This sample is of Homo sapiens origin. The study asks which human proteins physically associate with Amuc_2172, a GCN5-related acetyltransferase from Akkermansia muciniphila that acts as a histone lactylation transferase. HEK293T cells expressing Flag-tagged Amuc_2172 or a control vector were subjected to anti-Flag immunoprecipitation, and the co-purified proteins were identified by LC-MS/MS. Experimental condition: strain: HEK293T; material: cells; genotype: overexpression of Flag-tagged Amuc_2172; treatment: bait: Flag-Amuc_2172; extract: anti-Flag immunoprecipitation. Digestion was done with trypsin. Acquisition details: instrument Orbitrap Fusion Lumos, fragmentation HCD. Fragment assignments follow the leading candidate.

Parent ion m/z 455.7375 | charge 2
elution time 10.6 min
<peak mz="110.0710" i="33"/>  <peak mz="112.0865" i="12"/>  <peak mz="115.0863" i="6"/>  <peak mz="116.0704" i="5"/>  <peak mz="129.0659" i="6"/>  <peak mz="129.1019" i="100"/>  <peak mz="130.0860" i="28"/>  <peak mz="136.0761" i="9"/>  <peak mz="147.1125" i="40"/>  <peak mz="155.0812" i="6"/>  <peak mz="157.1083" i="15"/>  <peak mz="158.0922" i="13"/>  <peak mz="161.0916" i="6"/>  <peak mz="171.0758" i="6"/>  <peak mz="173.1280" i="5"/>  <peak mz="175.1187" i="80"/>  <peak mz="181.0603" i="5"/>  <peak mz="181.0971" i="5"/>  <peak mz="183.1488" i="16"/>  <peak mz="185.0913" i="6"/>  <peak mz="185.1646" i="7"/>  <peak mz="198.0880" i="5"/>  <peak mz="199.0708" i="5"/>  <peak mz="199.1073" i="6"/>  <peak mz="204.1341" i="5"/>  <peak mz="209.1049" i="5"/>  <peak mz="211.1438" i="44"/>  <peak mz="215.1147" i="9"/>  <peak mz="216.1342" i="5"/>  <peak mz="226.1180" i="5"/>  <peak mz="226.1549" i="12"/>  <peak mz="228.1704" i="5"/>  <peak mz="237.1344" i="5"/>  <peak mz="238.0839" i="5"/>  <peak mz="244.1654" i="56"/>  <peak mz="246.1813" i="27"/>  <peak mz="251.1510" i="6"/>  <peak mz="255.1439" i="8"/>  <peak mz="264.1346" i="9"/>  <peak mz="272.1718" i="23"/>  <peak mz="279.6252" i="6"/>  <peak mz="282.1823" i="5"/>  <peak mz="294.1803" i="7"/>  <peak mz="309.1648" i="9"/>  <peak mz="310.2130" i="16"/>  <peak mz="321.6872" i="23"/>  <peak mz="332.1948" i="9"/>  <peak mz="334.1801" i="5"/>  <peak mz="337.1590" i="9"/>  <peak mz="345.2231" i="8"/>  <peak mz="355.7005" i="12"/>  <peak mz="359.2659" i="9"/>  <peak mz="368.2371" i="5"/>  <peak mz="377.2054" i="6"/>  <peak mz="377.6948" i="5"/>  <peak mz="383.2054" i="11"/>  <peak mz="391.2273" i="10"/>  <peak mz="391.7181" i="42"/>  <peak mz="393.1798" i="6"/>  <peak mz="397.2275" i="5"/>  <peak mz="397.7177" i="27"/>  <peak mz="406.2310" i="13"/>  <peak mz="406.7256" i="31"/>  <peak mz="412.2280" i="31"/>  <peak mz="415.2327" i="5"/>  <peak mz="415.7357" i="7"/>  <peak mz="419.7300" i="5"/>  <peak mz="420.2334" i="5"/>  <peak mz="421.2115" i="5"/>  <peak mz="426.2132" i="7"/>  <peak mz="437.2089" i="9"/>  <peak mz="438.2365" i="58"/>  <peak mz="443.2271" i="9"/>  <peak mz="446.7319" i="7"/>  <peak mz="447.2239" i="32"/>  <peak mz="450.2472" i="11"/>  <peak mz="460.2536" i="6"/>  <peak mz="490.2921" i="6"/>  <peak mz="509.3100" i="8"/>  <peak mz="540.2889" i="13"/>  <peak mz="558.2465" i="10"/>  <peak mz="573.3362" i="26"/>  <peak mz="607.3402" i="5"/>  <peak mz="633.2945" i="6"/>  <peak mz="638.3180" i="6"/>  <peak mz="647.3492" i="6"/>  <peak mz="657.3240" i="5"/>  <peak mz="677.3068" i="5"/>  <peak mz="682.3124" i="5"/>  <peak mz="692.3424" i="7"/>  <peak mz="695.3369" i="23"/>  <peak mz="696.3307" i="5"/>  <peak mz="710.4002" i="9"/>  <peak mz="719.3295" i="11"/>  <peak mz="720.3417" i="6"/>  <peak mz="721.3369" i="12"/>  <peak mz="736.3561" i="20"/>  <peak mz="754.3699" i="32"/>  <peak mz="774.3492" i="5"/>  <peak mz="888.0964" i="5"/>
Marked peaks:
m/z 175.1187: y1 +R
m/z 558.2465: y4 +HMD
m/z 279.6252: y4++
m/z 657.3240: y5 +V
m/z 754.3699: y6 +P
m/z 490.2921: b4
m/z 736.3561: b6 +MD
m/z 157.1083: y1-H2O
m/z 158.0922: y1-NH3
m/z 237.1344: b2-NH3
m/z 719.3295: b6-NH3
m/z 446.7319: p-H2O++
m/z 447.2239: p-NH3++
m/z 110.0710: imm(H)
m/z 112.0865: imm(R-NH3)
Possible sequences: {"RPVHMDR": 0.95}
Molecular formula: C37H63N15O10S | Theoretical neutral mass: 909.4603 Da | Mass error: +0.2 ppm | Bonds covered: 5 of 6 | Protein match: Nucleoporin Nup37 (NUP37, Q8NFH4) | Species: Homo sapiens | Neutral mass: 909.460 Da
Likely interfering peptide: AGAHLQGGAK, 2+, precursor 455.25. Ions: b2 129.0659, y1 147.1125, y4 332.1948, b5 450.2472, y5 460.2536, y6 573.3362, y7 710.4002